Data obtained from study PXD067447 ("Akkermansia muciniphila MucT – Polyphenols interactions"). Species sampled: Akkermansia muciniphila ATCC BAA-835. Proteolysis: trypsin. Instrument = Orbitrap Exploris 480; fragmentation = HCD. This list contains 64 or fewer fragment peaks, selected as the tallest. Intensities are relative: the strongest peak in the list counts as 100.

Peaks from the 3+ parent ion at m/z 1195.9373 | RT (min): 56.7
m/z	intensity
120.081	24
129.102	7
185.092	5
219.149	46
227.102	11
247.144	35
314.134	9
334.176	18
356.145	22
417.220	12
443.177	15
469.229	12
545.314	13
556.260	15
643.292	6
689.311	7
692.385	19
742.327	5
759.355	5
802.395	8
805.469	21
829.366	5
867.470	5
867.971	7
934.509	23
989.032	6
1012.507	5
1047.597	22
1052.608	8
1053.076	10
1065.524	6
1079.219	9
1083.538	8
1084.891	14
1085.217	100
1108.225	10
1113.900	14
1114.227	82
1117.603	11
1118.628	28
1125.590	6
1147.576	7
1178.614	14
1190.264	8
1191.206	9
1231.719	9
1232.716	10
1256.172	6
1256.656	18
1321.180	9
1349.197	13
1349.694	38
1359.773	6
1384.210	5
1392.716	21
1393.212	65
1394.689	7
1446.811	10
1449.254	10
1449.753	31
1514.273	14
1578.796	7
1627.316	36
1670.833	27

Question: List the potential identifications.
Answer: FVSPEELSGEMFEKLETWSQLALELFKNRGA, 99%

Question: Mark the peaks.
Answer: y24^2 iso1 1393.212; a2 219.149; y23^2 iso1 1349.694; b2 247.144; y25^2 iso1 1449.753; y10 1118.628; imm. F 120.081; y8 934.509; int(PEE) 356.145; y9 1047.597; y24^2 1392.716; y7 805.469; y6 692.385; b3 334.176; int(PEELS) 556.260; int(SPEE) 443.177; y5 545.314; y23^2 1349.197; int(PEEL) 469.229; y4 417.220; y25^2 1449.254; y11 iso1 1232.716; y13 1446.811; y11 1231.719; int(SPE) 314.134; precursor-NH3^3 1190.264; b7 802.395; y15^2 iso1 867.971; b6 689.311; y12 1359.773; y21^2 1256.172; y24-NH3^2 1384.210; y15^2 867.470

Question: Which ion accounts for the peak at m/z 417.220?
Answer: m/z 417.220 corresponds to y4, i.e. the last 4 residues (NRGA), charge 1+.